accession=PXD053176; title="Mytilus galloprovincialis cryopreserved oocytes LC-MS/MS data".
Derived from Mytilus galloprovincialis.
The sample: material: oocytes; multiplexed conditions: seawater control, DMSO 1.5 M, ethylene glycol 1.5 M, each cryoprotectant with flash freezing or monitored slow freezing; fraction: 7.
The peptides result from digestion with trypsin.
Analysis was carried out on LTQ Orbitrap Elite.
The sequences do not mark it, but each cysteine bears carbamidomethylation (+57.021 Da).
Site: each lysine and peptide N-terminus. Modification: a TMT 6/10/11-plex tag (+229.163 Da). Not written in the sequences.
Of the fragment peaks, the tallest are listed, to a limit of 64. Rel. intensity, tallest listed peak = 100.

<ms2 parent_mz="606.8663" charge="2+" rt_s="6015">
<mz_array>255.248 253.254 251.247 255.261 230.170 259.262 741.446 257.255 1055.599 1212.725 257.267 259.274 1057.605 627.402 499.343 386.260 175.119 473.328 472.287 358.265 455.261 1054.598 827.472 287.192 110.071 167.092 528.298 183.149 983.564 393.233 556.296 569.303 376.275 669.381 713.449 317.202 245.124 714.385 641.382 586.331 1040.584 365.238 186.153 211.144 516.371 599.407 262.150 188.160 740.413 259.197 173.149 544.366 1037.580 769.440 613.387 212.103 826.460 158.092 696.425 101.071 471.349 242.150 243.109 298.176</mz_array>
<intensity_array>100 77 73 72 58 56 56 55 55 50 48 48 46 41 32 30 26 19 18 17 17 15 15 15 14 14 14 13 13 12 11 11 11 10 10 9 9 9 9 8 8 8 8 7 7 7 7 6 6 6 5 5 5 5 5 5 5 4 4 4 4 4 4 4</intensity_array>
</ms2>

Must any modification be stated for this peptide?
No, nothing to report.

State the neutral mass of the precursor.
It comes to 1211.718 Da, via (m/z − 1.00728) × 2.

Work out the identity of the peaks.
175.119 is y1; 262.150 is y2; 472.287 is y4; 586.331 is y5; 714.385 is y6; 827.472 is y7; 287.192 is b1; 386.260 is b2; 499.343 is b3; 627.402 is b4; 741.446 is b5; 158.092 is y1-NH3; 245.124 is y2-NH3; 455.261 is y4-NH3; 569.303 is y5-NH3; 259.197 is a1; 358.265 is a2; 471.349 is a3; 599.407 is a4; 713.449 is a5; 1212.725 is prec; 298.176 is internal-PLS; 101.071 is Imm-Q; 230.170 is cleaved tag

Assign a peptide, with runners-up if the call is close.
GVLQNPLSR
Confidence: 99%
Competing matches: none in contention

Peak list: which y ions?
y1, y2, y4, y5, y6 and y7.